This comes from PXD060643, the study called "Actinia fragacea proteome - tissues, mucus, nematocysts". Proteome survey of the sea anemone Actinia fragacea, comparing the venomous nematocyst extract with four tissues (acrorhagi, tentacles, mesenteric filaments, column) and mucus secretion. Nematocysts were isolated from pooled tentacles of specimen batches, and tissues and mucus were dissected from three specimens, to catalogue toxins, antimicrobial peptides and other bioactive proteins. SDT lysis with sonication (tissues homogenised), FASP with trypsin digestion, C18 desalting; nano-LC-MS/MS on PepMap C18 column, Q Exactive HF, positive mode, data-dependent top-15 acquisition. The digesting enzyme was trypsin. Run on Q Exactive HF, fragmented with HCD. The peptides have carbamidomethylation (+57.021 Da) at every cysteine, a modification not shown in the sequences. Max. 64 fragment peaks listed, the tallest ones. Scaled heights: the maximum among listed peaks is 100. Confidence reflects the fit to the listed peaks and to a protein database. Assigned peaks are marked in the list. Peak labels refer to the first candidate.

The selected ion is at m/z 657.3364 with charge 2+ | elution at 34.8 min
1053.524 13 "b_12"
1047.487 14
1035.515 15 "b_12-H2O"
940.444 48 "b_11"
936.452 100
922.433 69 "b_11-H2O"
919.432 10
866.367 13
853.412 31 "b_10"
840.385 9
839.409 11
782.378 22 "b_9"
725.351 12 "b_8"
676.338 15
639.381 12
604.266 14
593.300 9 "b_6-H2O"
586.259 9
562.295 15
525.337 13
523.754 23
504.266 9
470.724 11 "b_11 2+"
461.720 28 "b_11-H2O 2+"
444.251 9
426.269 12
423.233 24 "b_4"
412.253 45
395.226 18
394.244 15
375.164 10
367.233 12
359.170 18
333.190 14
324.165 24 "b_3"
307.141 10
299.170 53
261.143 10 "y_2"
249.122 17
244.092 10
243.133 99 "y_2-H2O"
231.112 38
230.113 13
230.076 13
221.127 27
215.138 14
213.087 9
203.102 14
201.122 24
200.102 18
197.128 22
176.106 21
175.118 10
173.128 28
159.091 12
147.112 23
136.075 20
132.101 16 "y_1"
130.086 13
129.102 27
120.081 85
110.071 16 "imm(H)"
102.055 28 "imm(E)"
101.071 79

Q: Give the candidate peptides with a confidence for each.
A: VSHVSTGGGASLEL 99%

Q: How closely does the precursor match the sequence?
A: m/z (calc) = 657.3384; error = -3.1 ppm.

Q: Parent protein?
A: Phosphoglycerate kinase (LOC116299999, A0A6P8IBD6, Actinia tenebrosa), residues 387 to 400.

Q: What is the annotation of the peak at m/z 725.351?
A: At m/z 725.351 the ion is b_8, which denotes the first 8 residues (VSHVSTGG), charge 1+.